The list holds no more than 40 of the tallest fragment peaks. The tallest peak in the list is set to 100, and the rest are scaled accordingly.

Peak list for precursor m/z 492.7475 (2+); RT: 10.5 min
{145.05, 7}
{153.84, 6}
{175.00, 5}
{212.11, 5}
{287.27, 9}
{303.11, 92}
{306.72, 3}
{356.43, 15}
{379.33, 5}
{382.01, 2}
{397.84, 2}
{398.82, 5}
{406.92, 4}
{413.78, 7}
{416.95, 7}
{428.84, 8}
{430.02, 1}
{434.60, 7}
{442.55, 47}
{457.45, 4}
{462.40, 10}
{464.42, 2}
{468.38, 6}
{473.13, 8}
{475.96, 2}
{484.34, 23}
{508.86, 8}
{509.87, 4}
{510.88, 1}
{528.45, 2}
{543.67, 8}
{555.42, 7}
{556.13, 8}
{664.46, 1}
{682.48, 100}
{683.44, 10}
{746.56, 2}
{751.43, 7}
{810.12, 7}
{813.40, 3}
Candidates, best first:
1. SSQEHLQR	0.25
2. TAQEHDKR	0.05
Ion assignments for the first candidate: y5 = 682.48 | y2 or b3 = 303.11 | y5 M+1 = 683.44

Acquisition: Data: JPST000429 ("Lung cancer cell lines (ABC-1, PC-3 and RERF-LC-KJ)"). Origin (species): Homo sapiens. Recorded for this sample: strain: RERF-LC-KJ; material: cells; health: lung adenocarcinoma. The peptides come from proteins digested with trypsin. Acquisition details: instrument LTQ Orbitrap, fragmentation CID. MS2 resolution: low (0.5 m/z tolerance).